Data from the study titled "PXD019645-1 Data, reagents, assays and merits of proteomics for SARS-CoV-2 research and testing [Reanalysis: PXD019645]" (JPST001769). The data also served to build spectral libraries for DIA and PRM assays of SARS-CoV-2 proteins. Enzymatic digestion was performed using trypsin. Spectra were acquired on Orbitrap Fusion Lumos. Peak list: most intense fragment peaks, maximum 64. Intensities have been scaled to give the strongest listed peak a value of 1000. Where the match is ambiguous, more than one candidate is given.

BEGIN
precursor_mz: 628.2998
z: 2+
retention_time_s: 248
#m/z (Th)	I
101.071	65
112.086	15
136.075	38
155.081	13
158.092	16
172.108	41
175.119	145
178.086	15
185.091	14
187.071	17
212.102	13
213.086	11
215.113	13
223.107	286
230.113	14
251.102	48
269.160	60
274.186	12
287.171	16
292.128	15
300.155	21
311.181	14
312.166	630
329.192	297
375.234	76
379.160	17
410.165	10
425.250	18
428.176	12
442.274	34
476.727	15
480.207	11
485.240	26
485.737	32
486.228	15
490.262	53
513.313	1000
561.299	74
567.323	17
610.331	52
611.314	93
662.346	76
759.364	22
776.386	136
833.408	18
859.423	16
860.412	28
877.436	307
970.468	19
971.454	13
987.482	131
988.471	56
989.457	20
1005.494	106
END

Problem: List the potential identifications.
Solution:
- SYQTNTADTVR (confidence 0.99)

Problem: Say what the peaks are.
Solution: 101.071 imm. Q; 112.086 imm. R-NH3; 136.075 imm. Y; 158.092 y1-NH3; 175.119 y1; 223.107 a2; 251.102 b2; 274.186 y2; 375.234 y3; 379.160 b3; 480.207 b4; 490.262 y4; 561.299 y5; 662.346 y6; 759.364 y7-NH3; 776.386 y7; 859.423 y8-H2O; 860.412 y8-NH3; 877.436 y8; 987.482 y9-H2O; 988.471 y9-NH3; 1005.494 y9

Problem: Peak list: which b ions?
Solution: b2, b3 and b4.